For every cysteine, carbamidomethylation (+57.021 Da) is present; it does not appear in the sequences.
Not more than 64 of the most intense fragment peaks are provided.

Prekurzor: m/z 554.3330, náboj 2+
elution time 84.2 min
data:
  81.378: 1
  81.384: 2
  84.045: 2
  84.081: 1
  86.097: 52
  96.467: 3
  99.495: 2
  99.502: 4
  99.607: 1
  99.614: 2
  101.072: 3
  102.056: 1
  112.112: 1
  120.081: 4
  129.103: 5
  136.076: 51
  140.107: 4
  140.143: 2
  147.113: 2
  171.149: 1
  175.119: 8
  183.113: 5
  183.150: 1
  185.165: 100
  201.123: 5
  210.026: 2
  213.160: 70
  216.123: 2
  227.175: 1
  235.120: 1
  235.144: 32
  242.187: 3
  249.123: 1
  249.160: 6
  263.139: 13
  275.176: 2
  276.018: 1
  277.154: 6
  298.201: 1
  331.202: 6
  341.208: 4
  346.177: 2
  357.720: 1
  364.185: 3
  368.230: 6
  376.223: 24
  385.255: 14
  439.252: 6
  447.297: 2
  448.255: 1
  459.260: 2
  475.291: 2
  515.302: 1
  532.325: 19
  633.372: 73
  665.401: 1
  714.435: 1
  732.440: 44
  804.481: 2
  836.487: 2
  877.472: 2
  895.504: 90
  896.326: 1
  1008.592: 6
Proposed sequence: VLYVTFPIR
How sure: almost certain
Elemental formula: C55H86N12O12; Calculated mass: 1106.6488 Da; Precursor mass error: +2.4 ppm; Matched intensity: 90%; Bond coverage: 7 of 8; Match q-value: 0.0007; Protein: Glutamate dehydrogenase (WBGene00304687, A0A8R1V652); Protein positions: 96-104; Neutral mass: 1106.651 Da; Stretches of unproven order: P7-I8
Fragment ions: 86.097 = imm. L/I; 120.081 = imm. F; 136.076 = imm. Y; 175.119 = y1; 183.113 = VT-H2O internal; 185.165 = a2; 201.123 = VT internal; 213.160 = b2; 235.144 = YV-CO internal; 249.123 = TF internal; 249.160 = LY-CO internal; 263.139 = YV internal; 277.154 = LY internal; 346.177 = TFP internal; 357.720 = y6-H2O^2; 364.185 = YVT internal; 368.230 = y3-NH3; 376.223 = b3; 385.255 = y3; 439.252 = y7-H2O^2; 447.297 = a4; 448.255 = y7^2; 459.260 = TFPI internal; 475.291 = b4; 515.302 = y4-NH3; 532.325 = y4; 633.372 = y5; 714.435 = y6-H2O; 732.440 = y6; 895.504 = y7; 1008.592 = y8

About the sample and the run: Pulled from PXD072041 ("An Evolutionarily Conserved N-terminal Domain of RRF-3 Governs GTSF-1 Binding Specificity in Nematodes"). Species in the dataset: Caenorhabditis briggsae and Pristionchus pacificus. Gravid adult lysate immunoprecipitation; short SDS-PAGE run, in-gel trypsin digestion, StageTip desalting; nano-LC C18 94 min gradient on Q Exactive Plus, top 10 data-dependent acquisition, label-free quantification with MaxQuant. Recorded for this sample: material: whole animals (gravid adults); genotype: wild type; treatment: IgG control (rabbit IgG); time: adult; extract: immunoprecipitation. The digestion used trypsin. Spectra from Q Exactive Plus, fragmentation method HCD.